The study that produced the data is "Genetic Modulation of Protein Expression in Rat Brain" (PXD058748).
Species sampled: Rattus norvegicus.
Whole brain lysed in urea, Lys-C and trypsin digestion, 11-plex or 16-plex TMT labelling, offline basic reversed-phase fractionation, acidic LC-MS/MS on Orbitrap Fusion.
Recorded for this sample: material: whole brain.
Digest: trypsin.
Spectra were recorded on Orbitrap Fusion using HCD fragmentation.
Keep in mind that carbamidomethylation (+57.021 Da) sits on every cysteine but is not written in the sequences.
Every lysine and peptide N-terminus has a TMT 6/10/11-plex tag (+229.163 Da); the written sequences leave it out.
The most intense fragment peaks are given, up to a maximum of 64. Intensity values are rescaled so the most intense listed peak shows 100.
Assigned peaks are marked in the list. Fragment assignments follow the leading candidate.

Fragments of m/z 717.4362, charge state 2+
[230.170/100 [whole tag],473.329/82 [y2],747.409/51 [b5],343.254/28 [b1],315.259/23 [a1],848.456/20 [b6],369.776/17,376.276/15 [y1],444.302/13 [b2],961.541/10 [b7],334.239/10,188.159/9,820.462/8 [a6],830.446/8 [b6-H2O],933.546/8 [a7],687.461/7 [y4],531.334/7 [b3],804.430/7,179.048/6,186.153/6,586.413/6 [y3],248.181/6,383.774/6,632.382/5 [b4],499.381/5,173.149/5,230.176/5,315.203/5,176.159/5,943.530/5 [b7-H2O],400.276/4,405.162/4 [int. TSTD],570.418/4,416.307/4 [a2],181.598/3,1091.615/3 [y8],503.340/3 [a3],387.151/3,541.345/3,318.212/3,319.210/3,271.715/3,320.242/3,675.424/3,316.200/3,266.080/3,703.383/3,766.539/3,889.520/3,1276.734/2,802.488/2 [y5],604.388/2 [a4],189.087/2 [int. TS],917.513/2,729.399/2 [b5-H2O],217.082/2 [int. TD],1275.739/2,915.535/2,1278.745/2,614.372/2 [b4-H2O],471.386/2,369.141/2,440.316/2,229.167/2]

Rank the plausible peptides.
LTSTDTLPK
Probability correct: 0.99
Could also be: none

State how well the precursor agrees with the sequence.
The mass error is +2.5 ppm, as the calculated m/z is 717.4344.

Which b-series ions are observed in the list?
b1, b2, b3, b4, b5, b6 and b7.

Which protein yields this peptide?
Protein 4.1 (Epb41, A6ISR5), residues 508 to 516.